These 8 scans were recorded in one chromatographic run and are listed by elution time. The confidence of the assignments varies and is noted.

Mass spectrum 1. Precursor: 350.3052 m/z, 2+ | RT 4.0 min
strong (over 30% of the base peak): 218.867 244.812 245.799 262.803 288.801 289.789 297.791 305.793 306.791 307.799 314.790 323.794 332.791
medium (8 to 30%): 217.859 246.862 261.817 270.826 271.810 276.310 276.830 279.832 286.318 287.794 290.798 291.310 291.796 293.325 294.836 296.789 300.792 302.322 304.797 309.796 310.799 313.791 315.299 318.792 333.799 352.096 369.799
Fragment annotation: -
Match: not identified

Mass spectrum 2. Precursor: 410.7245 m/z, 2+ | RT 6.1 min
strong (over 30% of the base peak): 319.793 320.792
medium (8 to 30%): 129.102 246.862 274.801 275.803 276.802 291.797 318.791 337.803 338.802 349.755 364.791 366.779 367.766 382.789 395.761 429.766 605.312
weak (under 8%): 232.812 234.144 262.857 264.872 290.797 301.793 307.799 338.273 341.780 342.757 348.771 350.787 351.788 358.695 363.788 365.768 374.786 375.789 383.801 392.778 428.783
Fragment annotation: y2 234.14; y5 605.31; y1-H2O 129.10; y6-NH3++ 358.70
Match: SKEELSK
Conf.: 0.90
Modifications: none
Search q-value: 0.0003
Order not fixed by the main ion series: S1-K2, E3-L5, S6-K7

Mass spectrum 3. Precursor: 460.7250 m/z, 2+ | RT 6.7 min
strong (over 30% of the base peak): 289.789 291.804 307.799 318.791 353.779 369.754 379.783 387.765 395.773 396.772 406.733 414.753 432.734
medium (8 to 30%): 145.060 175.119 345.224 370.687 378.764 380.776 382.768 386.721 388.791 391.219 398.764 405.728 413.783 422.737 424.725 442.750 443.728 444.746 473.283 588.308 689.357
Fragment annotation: y1 175.12; y3 345.22; y4 473.28; y5 588.31; y6 689.36; b2 145.06
Match: SGSTDQAVR
Conf.: 0.90
Modifications: none
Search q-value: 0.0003
Order not fixed by the main ion series: S1-G2, A7-V8

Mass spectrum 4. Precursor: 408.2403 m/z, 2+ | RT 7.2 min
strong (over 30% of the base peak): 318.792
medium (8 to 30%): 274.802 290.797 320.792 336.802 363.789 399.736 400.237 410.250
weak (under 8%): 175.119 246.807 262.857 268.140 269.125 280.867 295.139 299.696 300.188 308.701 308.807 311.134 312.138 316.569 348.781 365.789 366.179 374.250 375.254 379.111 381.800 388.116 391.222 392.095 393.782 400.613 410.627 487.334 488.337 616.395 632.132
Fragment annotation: y3 374.25; y4 487.33; b3-H2O 311.13
Match: AQEIARK
Conf.: 0.90
Modifications: none
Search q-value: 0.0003
Order not fixed by the main ion series: A1-E3, A5-K7

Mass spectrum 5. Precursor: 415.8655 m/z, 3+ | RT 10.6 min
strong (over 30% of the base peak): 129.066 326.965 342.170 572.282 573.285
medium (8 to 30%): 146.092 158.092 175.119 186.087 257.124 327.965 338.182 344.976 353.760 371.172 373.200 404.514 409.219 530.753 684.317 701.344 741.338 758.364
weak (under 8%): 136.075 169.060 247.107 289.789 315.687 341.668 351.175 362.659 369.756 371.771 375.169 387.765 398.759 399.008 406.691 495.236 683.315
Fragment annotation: y1 175.12; y5++ 315.69; y6++ 373.20; y8++ 495.24; y9++ 530.75; b2 186.09; b3 257.12; b2-NH3 169.06; a2 158.09
Match: NAADEDRDALR
Conf.: 0.99
Modifications: none
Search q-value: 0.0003
Order not fixed by the main ion series: N1-A2, D4-E5, R7-L10

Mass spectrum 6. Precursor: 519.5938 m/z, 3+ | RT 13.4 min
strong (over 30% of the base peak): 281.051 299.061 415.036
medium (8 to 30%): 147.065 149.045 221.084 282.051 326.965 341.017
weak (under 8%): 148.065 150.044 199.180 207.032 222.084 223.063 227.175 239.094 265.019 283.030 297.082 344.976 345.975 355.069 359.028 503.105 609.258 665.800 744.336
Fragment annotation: y7 744.34; y11++ 609.26; y12++ 665.80; b2 227.18; a2 199.18
Match: IIISEEQGSNSHSR
Conf.: 0.60

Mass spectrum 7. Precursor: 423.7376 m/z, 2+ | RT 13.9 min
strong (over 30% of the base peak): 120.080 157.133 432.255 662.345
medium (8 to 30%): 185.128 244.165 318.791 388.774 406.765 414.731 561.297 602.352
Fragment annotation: y4 432.26; y5 561.30; y6 662.35; b2 185.13; a2 157.13; precursor-H2O++ 414.73
Match: AITESGLR
Conf.: 0.90
Modifications: none
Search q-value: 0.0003
Order not fixed by the main ion series: A1-I2, S5-R8

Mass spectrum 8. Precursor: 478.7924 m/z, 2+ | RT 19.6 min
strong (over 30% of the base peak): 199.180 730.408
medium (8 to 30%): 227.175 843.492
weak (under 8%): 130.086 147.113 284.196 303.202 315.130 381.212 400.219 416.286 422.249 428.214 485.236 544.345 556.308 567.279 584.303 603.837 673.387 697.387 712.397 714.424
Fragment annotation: y1 147.11; y3 303.20; y4 416.29; y5 544.35; y6 673.39; y7 730.41; y8 843.49; y8++ 422.25; b2 227.18; b3 284.20; y1-NH3 130.09; y7-H2O 712.40; a2 199.18; int GEQ 315.13; int IGEQ 428.21
Match: IIGEQLGVK
Conf.: 0.99
Modifications: none
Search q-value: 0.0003
Order not fixed by the main ion series: G7-V8

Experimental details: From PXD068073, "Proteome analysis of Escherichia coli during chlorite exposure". Sample origin: Escherichia coli. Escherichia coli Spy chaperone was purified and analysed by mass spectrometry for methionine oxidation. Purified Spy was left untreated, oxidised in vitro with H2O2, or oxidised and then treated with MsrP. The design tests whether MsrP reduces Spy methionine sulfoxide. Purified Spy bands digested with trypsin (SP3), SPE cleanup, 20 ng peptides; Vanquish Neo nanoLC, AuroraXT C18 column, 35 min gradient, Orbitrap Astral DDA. enzyme=trypsin. The experiment used Orbitrap Astral as its mass spectrometer.